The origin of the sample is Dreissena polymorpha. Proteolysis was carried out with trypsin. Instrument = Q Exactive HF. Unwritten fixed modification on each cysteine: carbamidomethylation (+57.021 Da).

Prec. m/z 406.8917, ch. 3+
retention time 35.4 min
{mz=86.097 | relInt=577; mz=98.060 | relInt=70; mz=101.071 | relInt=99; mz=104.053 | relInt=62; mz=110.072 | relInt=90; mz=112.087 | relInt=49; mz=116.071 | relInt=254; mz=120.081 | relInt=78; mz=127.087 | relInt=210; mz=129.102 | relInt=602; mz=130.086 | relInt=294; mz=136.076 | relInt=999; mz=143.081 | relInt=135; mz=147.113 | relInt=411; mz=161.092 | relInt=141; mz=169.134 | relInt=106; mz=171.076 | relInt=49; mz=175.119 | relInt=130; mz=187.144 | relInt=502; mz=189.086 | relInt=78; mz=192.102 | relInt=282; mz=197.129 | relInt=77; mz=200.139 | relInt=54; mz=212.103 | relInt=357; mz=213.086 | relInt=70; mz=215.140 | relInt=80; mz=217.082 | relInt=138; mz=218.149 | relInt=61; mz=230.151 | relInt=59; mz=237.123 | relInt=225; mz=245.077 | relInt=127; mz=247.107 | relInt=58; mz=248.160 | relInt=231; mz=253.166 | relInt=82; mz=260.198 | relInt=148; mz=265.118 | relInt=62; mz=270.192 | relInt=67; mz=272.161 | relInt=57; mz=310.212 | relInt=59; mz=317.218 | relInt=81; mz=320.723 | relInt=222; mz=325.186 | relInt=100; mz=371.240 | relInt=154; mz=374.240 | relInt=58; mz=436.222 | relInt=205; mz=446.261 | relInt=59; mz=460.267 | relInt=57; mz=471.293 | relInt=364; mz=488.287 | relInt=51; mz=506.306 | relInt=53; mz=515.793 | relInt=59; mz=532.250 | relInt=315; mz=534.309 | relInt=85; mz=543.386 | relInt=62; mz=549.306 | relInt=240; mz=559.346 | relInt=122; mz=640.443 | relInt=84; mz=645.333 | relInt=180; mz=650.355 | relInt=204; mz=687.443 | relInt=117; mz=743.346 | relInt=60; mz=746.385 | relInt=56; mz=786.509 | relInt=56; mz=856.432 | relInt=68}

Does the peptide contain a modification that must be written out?
The answer is no.

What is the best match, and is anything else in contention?
STDEVKIEGLK (prob. 99%)

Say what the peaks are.
y1-H2O (129.10) | Imm-L/I (86.10) | y1 (147.11) | y1-NH3 (130.09) | y2 (260.20) | a2 (161.09) | y5 (559.35) | y6 (687.44) | y3 (317.22) | b2 (189.09) | y9^2+ (515.79) | y4 (446.26) | y7 (786.51) | b2-H2O (171.08)

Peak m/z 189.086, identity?
m/z 189.086 is b2: the first 2 residues (ST), charge 1+.

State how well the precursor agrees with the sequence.
The mass error is +2.4 ppm, as the calculated m/z is 406.8907.

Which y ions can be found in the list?
y1, y2, y3, y4, y5, y6, y7 and y9.